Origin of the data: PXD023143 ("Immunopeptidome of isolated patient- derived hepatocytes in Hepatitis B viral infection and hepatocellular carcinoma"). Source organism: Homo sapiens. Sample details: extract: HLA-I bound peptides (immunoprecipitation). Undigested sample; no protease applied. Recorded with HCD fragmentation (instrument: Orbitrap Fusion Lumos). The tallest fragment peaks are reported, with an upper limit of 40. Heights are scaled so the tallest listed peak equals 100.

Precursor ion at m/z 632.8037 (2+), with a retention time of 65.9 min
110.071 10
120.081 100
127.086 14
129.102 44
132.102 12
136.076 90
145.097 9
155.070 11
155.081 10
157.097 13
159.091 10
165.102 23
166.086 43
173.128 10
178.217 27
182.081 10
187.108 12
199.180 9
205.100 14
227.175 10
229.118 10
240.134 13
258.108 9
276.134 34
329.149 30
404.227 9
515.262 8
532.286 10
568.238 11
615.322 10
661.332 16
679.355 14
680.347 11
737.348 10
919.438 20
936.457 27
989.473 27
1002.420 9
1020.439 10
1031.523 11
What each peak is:
m/z 120.081: immonium F
m/z 136.076: immonium Y
m/z 166.086: y1
m/z 258.108: int. QE
m/z 276.134: b2
m/z 329.149: y2
m/z 404.227: b3
m/z 532.286: int. QKFQ
m/z 568.238: y4-H2O
m/z 679.355: b5
m/z 919.438: b7-NH3
m/z 936.457: b7
m/z 989.473: y7
Suggested sequence: FQKFQQEYF
Conf.: 98%
PTMs: none; Calculated mass: 1263.5924 Da; Protein's organism: Homo sapiens; Order not fixed by the main ion series: F1-Q2, F4-Q5, Q6-E7